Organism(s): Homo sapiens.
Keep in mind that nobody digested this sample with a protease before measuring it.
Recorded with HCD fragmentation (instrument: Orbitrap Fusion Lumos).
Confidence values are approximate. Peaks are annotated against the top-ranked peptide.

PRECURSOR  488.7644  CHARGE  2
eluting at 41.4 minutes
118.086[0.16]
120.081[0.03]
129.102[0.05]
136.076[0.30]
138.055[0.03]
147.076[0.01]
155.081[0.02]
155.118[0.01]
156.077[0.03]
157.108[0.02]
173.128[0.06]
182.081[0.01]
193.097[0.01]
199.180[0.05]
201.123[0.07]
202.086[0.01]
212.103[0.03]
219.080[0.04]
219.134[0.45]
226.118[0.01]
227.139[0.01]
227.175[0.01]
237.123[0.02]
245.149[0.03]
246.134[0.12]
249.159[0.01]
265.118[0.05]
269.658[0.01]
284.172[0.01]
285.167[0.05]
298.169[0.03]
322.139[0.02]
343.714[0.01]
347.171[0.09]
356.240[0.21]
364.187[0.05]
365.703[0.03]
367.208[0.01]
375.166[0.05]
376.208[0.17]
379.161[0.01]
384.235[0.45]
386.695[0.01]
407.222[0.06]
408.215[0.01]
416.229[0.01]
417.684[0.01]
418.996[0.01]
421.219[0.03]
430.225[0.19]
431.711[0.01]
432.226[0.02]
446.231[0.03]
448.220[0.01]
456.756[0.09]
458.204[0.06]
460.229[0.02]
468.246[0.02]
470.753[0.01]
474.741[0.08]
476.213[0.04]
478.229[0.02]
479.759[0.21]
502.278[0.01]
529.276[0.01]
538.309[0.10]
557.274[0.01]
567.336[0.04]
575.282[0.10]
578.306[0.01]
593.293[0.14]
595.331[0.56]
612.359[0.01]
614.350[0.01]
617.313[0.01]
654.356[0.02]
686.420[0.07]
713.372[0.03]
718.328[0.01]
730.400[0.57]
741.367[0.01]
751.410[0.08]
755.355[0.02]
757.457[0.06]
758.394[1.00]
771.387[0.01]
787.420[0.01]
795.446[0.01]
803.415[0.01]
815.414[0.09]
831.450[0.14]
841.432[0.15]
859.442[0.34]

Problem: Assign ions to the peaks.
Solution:
mz,ion
118.086,y1 +V
219.134,y2 +T
593.293,y6
285.167,b2 +RQ
384.235,b3 +V
538.309,b5 +PG
269.658,b5^2
595.331,b6 +G
298.169,b6^2
758.394,b7 +Y
859.442,b8 +T
430.225,b8^2
201.123,y2-18
364.187,y3-18
478.229,y5-18
575.282,y6-18
367.208,b3-17
578.306,b6-17
741.367,b7-17
841.432,b8-18
421.219,b8-18^2
356.240,a3
567.336,a6
730.400,a7
831.450,a8
479.759,p-18^2
155.081,PG internal
212.103,PGG internal
237.123,YT-28 internal
265.118,YT internal
322.139,GYT internal
375.166,PGGY internal
379.161,GGYT internal
476.213,PGGYT internal
136.076,imm(Y)

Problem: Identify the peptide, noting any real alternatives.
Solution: RQVPGGYTV
P(correct): 0.99